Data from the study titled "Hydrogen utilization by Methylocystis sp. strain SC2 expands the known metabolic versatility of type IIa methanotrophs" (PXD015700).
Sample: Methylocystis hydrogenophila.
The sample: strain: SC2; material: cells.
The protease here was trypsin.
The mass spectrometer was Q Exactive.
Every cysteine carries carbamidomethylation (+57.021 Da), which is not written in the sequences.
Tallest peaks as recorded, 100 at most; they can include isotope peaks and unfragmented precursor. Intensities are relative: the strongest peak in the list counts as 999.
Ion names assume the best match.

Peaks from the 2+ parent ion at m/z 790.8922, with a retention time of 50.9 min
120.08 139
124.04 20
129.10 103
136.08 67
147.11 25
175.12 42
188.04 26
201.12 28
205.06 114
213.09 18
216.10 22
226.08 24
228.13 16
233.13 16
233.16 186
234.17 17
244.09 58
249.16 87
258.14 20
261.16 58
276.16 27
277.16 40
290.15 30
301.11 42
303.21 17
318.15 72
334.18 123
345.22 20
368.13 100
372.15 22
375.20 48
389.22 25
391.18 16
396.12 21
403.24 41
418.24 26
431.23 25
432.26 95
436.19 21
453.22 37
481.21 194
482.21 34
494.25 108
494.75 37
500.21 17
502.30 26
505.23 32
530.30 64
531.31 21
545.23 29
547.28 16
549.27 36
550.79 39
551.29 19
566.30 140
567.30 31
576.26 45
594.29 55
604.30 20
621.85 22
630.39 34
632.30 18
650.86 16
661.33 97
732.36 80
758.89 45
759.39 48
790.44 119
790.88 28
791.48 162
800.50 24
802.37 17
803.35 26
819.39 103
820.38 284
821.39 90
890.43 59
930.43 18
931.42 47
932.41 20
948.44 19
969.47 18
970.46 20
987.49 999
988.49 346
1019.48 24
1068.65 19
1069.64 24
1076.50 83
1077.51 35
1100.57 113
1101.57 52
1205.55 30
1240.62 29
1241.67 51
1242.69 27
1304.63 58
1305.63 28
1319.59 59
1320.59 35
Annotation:
ion	m/z
y1	175.12
y4	432.26
y5	547.28
y6	604.30
y7	661.33
y8	732.36
y9	819.39
y10	890.43
y11	987.49
y11^2	494.25
y12	1100.57
y12^2	550.79
y14	1304.63
b2	277.16
b3	334.18
b4	481.21
b5	594.29
y9-NH3	802.37
y11-H2O	969.47
y11-NH3	970.46
y14-CH4SO	1240.62
b5-CH4SO	530.30
a2	249.16
a4	453.22
a5	566.30
prec-CH4SO^2	758.89
GM[Oxidation] internal	205.06
SAG internal	216.10
GDA internal	244.09
ASV internal	258.14
AGGD internal	301.11
GM[Oxidation]L internal	318.15
YGM[Oxidation] internal	368.13
immonium Y	136.08
b4 iso1	482.21
y11^2 iso1	494.75
y12^2 iso1	551.29
a5 iso1	567.30
prec-CH4SO^2 iso1	759.39
y11 iso1	988.49
y12 iso1	1101.57
y14 iso1	1305.63
Sequences that fit:
  LYGM[Oxidation]LPASAGGDASVR: 99%
Mass error: +2.2 ppm | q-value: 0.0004 | From protein: Peroxiredoxin (F7D13_02415, A0ABX6EE89) | Protein positions: 107-122 | Order not shown by the fragments: L1-Y2, A13-V15